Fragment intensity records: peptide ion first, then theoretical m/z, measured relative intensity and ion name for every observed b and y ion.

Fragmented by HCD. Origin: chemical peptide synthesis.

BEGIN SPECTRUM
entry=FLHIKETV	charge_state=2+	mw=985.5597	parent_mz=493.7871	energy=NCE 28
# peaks
- 110.071 14 <Imm-H>
- 118.086 6 <y_1>
- 219.134 14 <y_2>
- 261.160 8 <b_2>
- 363.711 100 <y_6^2>
- 398.219 28 <b_3>
- 420.253 19 <y_7^2>
- 435.248 16 <b_7^2>
- 476.271 32 <y_4>
- 511.303 10 <b_4>
- 589.356 20 <y_5>
- 726.414 52 <y_6>
- 768.440 8 <b_6>
- 869.488 5 <b_7>
END SPECTRUM

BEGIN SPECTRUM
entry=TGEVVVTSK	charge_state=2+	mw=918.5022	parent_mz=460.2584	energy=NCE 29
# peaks
- 147.113 40 <y_1>
- 159.076 87 <b_2>
- 234.145 27 <y_2>
- 288.119 76 <b_3>
- 335.193 63 <y_3>
- 387.187 17 <b_4>
- 434.261 54 <y_4>
- 486.256 10 <b_5>
- 533.329 100 <y_5>
- 632.398 89 <y_6>
- 761.440 59 <y_7>
- 818.462 66 <y_8>
END SPECTRUM

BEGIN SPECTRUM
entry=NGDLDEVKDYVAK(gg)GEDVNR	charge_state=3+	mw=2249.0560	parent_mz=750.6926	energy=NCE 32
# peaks
- 172.072 21 <b_2>
- 175.119 16 <y_1>
- 287.099 23 <b_3>
- 289.162 7 <y_2>
- 388.230 19 <y_3>
- 400.183 3 <b_4>
- 466.233 11 <y_7^2>
- 501.752 8 <y_8^2>
- 503.257 16 <y_4>
- 515.210 4 <b_5>
- 632.300 10 <y_5>
- 644.252 5 <b_6>
- 689.321 100 <y_6>
- 690.331 23 <y_11^2>
- 743.321 3 <b_7>
- 754.379 10 <y_12^2>
- 803.913 7 <y_13^2>
- 868.434 4 <y_14^2>
- 925.948 11 <y_15^2>
- 931.459 23 <y_7>
- 982.490 9 <y_16^2>
- 986.443 10 <b_9>
- 1002.496 43 <y_8>
- 1040.003 4 <y_17^2>
- 1068.514 4 <y_18^2>
- 1101.565 11 <y_9>
- 1149.506 8 <b_10>
- 1264.628 9 <y_10>
- 1319.611 3 <b_12>
- 1379.655 10 <y_11>
- 1507.750 5 <y_12>
END SPECTRUM

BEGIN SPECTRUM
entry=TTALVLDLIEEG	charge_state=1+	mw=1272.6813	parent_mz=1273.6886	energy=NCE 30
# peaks
- 274.140 30 <b_3>
- 387.224 97 <b_4>
- 486.292 88 <b_5>
- 599.376 21 <b_6>
- 714.403 100 <b_7>
- 827.487 45 <b_8>
END SPECTRUM

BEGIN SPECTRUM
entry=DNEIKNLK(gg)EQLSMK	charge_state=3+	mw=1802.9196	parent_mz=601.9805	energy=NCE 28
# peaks
- 147.113 22 <y_1>
- 230.077 46 <b_2>
- 278.153 11 <y_2>
- 359.120 40 <b_3>
- 365.185 31 <y_3>
- 368.189 4 <y_6^2>
- 472.204 8 <b_4>
- 478.269 19 <y_4>
- 489.258 25 <y_7^2>
- 535.285 9 <b_8^2>
- 545.800 14 <y_8^2>
- 599.807 4 <b_9^2>
- 600.299 7 <b_5>
- 602.821 35 <y_9^2>
- 606.328 28 <y_5>
- 666.869 82 <y_10^2>
- 714.342 11 <b_6>
- 723.411 100 <y_11^2>
- 735.371 93 <y_6>
- 763.894 13 <b_12^2>
- 787.932 83 <y_12^2>
- 827.426 27 <b_7>
- 829.414 5 <b_13^2>
- 844.954 6 <y_13^2>
- 977.508 16 <y_7>
- 1204.635 11 <y_9>
END SPECTRUM

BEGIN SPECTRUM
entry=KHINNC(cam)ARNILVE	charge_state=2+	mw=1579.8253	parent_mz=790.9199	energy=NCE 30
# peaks
- 148.060 5 <y_1>
- 247.129 10 <y_2>
- 266.161 28 <b_2>
- 360.213 2 <y_3>
- 379.245 21 <b_3>
- 493.288 2 <b_4>
- 497.754 2 <b_8^2>
- 554.775 16 <b_9^2>
- 607.331 2 <b_5>
- 611.317 53 <b_10^2>
- 667.859 100 <b_11^2>
- 717.393 75 <b_12^2>
- 726.872 62 <y_12^2>
- 743.441 4 <y_6>
- 767.362 2 <b_6>
- 814.478 6 <y_7>
- 974.509 8 <y_8>
- 994.500 1 <b_8>
- 1088.552 9 <y_9>
- 1108.543 1 <b_9>
- 1202.595 38 <y_10>
- 1221.627 3 <b_10>
- 1315.679 41 <y_11>
- 1334.711 2 <b_11>
- 1452.738 4 <y_12>
END SPECTRUM

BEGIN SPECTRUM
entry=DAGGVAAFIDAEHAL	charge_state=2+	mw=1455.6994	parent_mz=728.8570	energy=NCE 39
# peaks
- 132.102 1 <y_1>
- 187.071 36 <b_2>
- 203.139 2 <y_2>
- 244.093 33 <b_3>
- 301.114 100 <b_4>
- 340.198 60 <y_3>
- 400.183 12 <b_5>
- 469.241 7 <y_4>
- 471.220 4 <b_6>
- 540.278 7 <y_5>
- 542.257 2 <b_7>
- 655.305 8 <y_6>
- 768.389 5 <y_7>
- 915.457 4 <y_8>
- 986.494 3 <y_9>
- 1057.531 5 <y_10>
END SPECTRUM

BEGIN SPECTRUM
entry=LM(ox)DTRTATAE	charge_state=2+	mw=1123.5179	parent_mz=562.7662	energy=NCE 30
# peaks
- 148.060 47 <y_1>
- 219.098 54 <y_2>
- 261.127 28 <b_2>
- 320.145 10 <y_3>
- 367.679 7 <b_6^2>
- 376.154 8 <b_3>
- 403.197 17 <b_7^2>
- 453.721 32 <b_8^2>
- 489.240 10 <b_9^2>
- 633.302 8 <b_5>
- 648.331 6 <y_6>
- 749.379 21 <y_7>
- 805.387 30 <b_7>
- 864.406 100 <y_8>
- 906.435 37 <b_8>
- 977.472 27 <b_9>
- 1011.441 23 <y_9>
END SPECTRUM

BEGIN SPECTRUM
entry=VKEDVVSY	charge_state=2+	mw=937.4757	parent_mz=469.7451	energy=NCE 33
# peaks
- 182.081 100 <y_1>
- 228.171 6 <b_2>
- 269.113 64 <y_2>
- 357.213 6 <b_3>
- 472.240 20 <b_4>
- 571.309 31 <b_5>
- 670.377 10 <b_6>
- 757.409 5 <b_7>
- 839.415 2 <y_7>
END SPECTRUM

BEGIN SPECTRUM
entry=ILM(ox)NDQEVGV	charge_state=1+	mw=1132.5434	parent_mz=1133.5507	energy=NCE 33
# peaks
- 175.108 11 <y_2>
- 227.175 60 <b_2>
- 374.211 99 <b_3>
- 488.254 26 <b_4>
- 603.281 100 <b_5>
- 731.339 38 <b_6>
- 860.382 56 <b_7>
END SPECTRUM